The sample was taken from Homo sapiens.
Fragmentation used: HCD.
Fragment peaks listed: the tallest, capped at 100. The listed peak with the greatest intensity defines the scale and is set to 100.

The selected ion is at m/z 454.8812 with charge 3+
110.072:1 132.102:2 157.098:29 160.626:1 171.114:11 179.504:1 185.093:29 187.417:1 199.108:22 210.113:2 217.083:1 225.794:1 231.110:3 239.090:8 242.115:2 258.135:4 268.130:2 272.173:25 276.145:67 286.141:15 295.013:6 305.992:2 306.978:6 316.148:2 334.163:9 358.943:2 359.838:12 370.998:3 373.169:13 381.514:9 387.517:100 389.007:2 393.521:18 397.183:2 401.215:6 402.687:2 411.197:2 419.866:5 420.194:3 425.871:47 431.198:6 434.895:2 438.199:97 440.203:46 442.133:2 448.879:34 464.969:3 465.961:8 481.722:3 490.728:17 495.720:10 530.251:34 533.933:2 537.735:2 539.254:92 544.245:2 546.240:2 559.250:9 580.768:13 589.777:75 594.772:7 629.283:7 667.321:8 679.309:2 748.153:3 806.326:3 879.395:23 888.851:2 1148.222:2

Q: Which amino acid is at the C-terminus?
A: Arginine [R].

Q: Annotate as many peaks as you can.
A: y_2 +PR 272.17, y_3 +E 401.22, y_5 +HE 667.32, y_5++ 334.16, y_7 +PD 879.40, y_7++ 440.20, y_8++ +T 490.73, y_9++ +P 539.25, y_9+++ 359.84, y_10++ +T 589.78, y_10+++ 393.52, y_11+++ +P 425.87, b_2 +SP 185.09, b_3 +T 286.14, b_9++ 481.72, b_10++ +E 546.24, b_11++ +P 594.77, y_7-H2O++ 431.20, y_10-H2O++ 580.77, b_3-H2O 268.13, a_2 157.10, p-H2O+++ 448.88, int(PT-CO) 171.11, int(PT) 199.11, imm(H) 110.07

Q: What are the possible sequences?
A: {"SPTPTPDHEEPR": "very strong"}